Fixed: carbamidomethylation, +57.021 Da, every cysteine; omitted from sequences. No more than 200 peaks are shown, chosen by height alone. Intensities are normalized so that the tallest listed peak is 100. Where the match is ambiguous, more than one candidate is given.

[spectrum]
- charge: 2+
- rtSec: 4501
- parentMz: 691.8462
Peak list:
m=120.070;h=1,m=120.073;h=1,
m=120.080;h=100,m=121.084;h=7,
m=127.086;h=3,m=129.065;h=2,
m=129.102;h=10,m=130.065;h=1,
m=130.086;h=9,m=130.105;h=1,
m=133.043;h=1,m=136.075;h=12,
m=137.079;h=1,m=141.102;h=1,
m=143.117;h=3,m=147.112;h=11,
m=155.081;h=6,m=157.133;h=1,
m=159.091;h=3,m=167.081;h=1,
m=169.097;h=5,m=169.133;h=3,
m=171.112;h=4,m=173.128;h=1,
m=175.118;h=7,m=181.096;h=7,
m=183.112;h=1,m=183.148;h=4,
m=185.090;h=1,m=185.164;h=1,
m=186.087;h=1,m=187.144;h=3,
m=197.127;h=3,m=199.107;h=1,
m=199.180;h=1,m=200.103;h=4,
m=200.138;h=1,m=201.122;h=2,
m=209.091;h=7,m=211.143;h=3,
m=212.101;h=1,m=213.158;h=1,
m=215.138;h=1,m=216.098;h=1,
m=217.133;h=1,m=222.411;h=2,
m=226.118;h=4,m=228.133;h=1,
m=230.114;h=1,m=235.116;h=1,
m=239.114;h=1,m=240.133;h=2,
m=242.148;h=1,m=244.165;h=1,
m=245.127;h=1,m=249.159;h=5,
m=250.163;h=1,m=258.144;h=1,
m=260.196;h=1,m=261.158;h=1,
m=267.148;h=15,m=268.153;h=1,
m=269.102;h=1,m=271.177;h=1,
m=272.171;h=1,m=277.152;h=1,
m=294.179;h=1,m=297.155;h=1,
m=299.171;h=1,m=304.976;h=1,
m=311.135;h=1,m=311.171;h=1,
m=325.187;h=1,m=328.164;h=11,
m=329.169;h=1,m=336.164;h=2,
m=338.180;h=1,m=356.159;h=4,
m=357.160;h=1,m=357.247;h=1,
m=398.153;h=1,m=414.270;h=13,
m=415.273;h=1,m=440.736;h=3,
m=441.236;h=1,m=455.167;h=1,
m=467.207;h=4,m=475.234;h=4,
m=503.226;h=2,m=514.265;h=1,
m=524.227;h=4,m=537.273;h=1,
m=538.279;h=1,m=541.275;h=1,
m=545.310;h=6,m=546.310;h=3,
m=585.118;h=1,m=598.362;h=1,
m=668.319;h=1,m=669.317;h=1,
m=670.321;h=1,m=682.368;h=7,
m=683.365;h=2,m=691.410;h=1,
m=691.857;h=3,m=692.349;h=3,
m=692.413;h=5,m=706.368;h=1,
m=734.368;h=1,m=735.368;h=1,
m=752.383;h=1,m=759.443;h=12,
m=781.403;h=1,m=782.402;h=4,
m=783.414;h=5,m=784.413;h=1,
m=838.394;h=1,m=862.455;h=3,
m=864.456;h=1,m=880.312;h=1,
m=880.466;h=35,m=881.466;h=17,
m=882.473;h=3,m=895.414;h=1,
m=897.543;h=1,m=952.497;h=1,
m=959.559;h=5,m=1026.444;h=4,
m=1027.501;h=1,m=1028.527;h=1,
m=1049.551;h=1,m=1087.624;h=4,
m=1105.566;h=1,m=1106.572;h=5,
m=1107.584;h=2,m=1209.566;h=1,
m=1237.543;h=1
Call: [-17.0265]-QPFFPTHMGPIK
Posterior probability: 99%
PTMs: cyclisation to pyroglutamate on the N-terminus
Molecular formula: C67H95N15O15S
Theoretical neutral mass: 1381.6853 Da
Matched intensity: 63%
Bond coverage: 10 of 11
Species: Mus musculus
Residues whose order the peaks leave open: Q1-P2
Annotated peaks: Imm-F = 120.080, Imm-F+i = 121.084, internal GP-CO = 127.086, y1-H2O = 129.102, y1-NH3 = 130.086, y1-H2O+i = 130.105, y1 = 147.112, internal GP = 155.081, internal PT-CO = 171.112, a2 = 181.096, internal PI-CO = 183.148, internal PT = 199.107, b2 = 209.091, internal PI = 211.143, internal PF-CO = 217.133, internal TH = 239.114, internal PF = 245.127, y2 = 260.196, a3 = 328.164, a3+i = 329.169, internal PTH = 336.164, b3 = 356.159, b3+i = 357.160, y3 = 357.247, y4 = 414.270, y4+i = 415.273, y8²⁺ = 440.736, y8²⁺+i = 441.236, internal PTHM = 467.207, a4 = 475.234, b4 = 503.226, y9²⁺ = 514.265, internal PTHMG = 524.227, y5 = 545.310, y5+i = 546.310, y6 = 682.368, y6+i = 683.365, y7 = 783.414, y7+i = 784.413, y8-H2O = 862.455, y8 = 880.466, y8+i = 881.466, y8+2i = 882.473, b9 = 1026.444

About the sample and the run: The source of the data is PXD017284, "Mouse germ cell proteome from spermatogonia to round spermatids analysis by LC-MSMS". organism=Mus musculus. Recorded for this sample: material: male germ cells; fraction: fraction 5. Cleavage enzyme: trypsin. Tandem mass spectra were obtained on Q Exactive HF by means of HCD fragmentation.